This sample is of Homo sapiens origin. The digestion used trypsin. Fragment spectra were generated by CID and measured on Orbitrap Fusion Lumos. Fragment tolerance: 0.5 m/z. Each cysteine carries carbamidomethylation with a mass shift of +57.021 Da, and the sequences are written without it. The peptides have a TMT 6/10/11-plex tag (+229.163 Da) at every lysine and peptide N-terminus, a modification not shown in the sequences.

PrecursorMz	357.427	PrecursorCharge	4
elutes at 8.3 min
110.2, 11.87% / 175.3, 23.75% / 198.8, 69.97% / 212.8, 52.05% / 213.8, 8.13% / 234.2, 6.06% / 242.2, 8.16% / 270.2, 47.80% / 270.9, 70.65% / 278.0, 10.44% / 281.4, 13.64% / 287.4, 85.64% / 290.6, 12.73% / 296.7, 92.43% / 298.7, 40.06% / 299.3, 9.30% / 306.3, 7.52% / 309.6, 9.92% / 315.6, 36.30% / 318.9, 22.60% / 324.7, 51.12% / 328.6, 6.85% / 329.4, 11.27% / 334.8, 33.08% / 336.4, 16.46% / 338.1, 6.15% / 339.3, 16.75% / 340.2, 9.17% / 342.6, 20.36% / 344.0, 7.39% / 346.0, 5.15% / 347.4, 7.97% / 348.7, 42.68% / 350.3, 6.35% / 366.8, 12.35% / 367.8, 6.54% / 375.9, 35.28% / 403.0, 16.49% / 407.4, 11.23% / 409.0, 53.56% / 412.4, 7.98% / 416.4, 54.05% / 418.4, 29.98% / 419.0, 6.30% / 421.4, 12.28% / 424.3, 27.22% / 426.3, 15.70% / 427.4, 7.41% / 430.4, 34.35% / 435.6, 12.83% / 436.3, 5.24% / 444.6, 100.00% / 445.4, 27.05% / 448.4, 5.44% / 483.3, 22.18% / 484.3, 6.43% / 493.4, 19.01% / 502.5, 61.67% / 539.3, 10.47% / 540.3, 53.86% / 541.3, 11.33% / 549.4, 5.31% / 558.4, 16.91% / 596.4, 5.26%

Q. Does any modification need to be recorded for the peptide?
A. No reportable modification.

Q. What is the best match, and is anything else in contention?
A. GHDGPGHGGGGHR, probability 0.99

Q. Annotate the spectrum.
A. 110.2 immonium H, 175.3 y1, 212.8 b2++, 242.2 y5++, 270.2 b3++, 270.9 y6++, 287.4 b1, 298.7 b4++, 315.6 b8+++, 339.3 y7++, 347.4 b5++, 375.9 b6++, 416.4 y9++, 424.3 b2, 426.3 y4, 444.6 y10++ or b7++, 483.3 y5, 484.3 y5 isotope, 502.5 y11++, 539.3 b3, 540.3 y6, 541.3 y6 isotope, 549.4 b11-H2O++, 558.4 b11++, 596.4 b4